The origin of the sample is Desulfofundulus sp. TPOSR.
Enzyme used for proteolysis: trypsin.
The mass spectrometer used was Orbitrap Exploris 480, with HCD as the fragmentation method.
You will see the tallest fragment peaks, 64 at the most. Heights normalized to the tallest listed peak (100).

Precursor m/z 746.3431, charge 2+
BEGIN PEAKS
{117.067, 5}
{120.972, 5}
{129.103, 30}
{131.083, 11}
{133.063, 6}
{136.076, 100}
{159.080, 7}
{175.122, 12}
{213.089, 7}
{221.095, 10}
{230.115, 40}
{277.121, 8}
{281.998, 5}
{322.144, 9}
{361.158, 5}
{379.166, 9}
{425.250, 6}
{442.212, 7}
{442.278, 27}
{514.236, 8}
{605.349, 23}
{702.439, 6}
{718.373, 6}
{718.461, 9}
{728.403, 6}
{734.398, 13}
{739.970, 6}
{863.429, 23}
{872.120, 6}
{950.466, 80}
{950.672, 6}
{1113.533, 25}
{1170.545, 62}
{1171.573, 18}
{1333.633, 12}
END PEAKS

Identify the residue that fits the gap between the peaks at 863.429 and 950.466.
The separation is 87.037, consistent with serine (S) at residue mass 87.032.

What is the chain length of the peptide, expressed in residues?
The peptide has 13 residues.

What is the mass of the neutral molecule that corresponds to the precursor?
1490.672 Da, where the mass equals 2 times (m/z − 1.00728).

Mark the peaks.
y1+ (175.122), y4+ (442.278), y5+ (605.349), y6+ (734.398), y7+ (863.429), y8+ (950.466), y9+ (1113.533), y10+ (1170.545), y11+ (1333.633), b2+ (159.080), b3+ (322.144), b4+ (379.166), y4-NH3+ (425.250), b4-H2O+ (361.158), a2+ (131.083), int YG (221.095), immonium Y (136.076)

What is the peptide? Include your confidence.
SAYGYSEEYPVAR (99%)

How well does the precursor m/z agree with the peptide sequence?
Calculated m/z 746.3412 implies an error of +2.6 ppm.

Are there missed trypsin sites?
None.